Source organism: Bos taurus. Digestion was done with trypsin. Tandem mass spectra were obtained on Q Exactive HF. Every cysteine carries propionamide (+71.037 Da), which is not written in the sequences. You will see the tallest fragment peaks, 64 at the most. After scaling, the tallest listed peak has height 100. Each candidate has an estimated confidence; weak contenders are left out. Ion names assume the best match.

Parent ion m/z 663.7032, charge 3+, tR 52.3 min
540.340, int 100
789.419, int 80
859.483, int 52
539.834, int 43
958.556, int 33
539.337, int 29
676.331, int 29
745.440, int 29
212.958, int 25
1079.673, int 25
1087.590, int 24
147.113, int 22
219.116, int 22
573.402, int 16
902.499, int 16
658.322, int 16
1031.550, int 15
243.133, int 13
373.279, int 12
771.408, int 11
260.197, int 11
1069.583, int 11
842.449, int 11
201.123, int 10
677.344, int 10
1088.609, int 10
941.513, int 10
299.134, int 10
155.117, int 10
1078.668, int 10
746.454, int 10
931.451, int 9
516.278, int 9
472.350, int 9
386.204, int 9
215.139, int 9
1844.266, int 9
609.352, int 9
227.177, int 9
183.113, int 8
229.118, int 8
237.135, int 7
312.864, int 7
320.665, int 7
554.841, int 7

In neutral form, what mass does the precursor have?
1988.088 Da, which is the difference m/z − 1.00728 multiplied by 3.

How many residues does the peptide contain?
The peptide has 18 residues.

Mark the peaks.
147.113 (y_1 +K), 260.197 (y_2 +I), 373.279 (y_3 +I), 472.350 (y_4 +V), 573.402 (y_5 +T), 745.440 (y_7 +GD), 859.483 (y_8 +N), 958.556 (y_9 +V), 1087.590 (y_10 +E), 676.331 (b_6), 789.419 (b_7 +I), 902.499 (b_8 +I), 1031.550 (b_9 +E), 516.278 (b_9++), 842.449 (y_8-NH3), 941.513 (y_9-NH3), 1069.583 (y_10-H2O), 658.322 (b_6-H2O), 771.408 (b_7-H2O), 386.204 (b_7-H2O++), 183.113 (int TV-H2O), 201.123 (int TV), 215.139 (int TI), 227.177 (int II), 229.118 (int EV), 243.133 (int IE)

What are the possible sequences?
M(ox)TKPTTIIEVNGDTVIIK
Match probability: 95%
Competing matches: none

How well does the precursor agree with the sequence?
The calculated m/z equals 663.7027; accordingly, the error equals +0.7 ppm.